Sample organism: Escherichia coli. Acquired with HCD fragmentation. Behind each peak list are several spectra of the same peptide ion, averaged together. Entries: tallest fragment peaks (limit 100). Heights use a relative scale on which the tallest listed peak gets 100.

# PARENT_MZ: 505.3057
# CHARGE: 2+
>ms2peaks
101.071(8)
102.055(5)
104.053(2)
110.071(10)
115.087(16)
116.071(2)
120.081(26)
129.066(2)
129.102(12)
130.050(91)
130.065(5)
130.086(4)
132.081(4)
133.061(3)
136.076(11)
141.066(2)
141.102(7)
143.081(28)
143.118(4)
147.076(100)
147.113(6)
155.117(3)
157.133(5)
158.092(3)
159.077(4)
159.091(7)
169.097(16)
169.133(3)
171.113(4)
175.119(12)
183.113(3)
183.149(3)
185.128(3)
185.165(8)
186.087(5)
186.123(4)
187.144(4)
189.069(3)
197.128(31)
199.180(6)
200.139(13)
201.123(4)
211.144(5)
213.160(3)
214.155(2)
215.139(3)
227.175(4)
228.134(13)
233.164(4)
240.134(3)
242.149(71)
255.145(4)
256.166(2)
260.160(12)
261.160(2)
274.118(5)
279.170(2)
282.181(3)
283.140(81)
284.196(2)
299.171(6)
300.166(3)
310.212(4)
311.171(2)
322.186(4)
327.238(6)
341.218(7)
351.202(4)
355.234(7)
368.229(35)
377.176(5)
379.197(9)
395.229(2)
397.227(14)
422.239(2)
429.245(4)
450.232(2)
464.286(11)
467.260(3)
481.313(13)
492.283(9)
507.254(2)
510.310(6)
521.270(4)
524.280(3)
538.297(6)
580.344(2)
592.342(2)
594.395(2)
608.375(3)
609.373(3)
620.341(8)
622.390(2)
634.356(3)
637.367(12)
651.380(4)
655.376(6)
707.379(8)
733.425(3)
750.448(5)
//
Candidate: AAVLPANLIQ (confidence 99%)
Modifications: none; Share of listed intensity explained: 51%; Bonds covered: 6 of 9; Species: Escherichia coli; Stretches of unproven order: P5-N7
Matched peaks:
  101.071 imm Q
  115.087 a2
  129.066 y1-H2O
  130.050 y1-NH3
  143.081 b2
  147.076 y1
  214.155 a3
  242.149 b3
  260.160 y2
  261.160 y2 iso1
  282.181 internal LPA
  283.140 internal PAN
  284.196 internal AVL
  299.171 internal ANL
  310.212 internal VLP
  327.238 a4
  341.218 internal NLI
  355.234 b4
  609.373 a7
  620.341 b7-NH3
  637.367 b7
  655.376 y6
  733.425 b8-NH3
  750.448 b8